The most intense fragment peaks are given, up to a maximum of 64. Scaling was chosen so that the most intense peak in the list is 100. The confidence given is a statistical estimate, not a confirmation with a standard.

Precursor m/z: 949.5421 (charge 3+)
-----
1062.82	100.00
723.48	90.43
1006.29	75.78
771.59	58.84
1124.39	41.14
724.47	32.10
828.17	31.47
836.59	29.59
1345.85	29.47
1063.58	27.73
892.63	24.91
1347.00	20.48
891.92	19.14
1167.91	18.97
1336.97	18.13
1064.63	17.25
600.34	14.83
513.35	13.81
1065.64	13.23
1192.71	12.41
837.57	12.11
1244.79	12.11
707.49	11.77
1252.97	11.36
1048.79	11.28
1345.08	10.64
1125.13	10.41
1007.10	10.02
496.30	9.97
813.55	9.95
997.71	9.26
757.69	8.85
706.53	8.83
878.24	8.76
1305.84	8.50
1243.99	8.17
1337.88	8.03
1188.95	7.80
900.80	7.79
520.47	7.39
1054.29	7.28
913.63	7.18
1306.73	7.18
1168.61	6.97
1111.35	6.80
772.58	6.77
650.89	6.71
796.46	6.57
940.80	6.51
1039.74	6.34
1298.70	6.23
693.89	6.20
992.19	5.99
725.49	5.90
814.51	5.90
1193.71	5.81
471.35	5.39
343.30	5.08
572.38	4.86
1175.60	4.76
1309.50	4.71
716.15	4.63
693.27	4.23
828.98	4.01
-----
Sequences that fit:
1) (tmt)-LQEGRPEFGGLQLQDLLPLPLQR [0.99]
Molecular formula: C126[13C]4H213N34[15N]O36 | Mass error: +1.0 ppm | Explained intensity: 72% | From protein: Rho guanine nucleotide exchange factor 39 (ARHGEF39, Q8N4T4) | Protein's organism: Homo sapiens | Precursor neutral mass: 2845.604 Da | Residues the ladder does not order: G4-R5, P6-E7, F8-G10, D15-L16, P20-Q22
Fragment ions: b1 (343.30), b2 (471.35), y4-NH3 (496.30), y4 (513.35), b7(2+) (520.47), a3 (572.38), b3 (600.34), b10(2+) (650.89), y6-NH3 (706.53), b11(2+) (707.49), y6 (723.48), y6 isotope (724.47), b12(2+) (771.59), b5-NH3 (796.46), b5 (813.55), b5 isotope (814.51), b13(2+) (828.17), y7 (836.59), y7 isotope (837.57), b14(2+) (891.92), b16(2+) (1006.29), b17(2+) (1062.82), y9 (1064.63), y9 isotope (1065.64), b18(2+) (1111.35), y20(2+) (1124.39), b19(2+) (1167.91), b8-H2O (1168.61), y10-NH3 (1175.60), y21(2+) (1188.95), y10 (1192.71), y10 isotope (1193.71), y22(2+) (1252.97), y11 (1305.84), y11 isotope (1306.73), b22(2+) (1336.97)

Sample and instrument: Origin (species): Homo sapiens. Sample conditions: fraction: 2. The protein sample was treated with trypsin for digestion. Peptides were fragmented with CID and the spectra were recorded on Orbitrap Fusion Lumos. Low-resolution MS/MS; allow 0.5 m/z on fragment masses.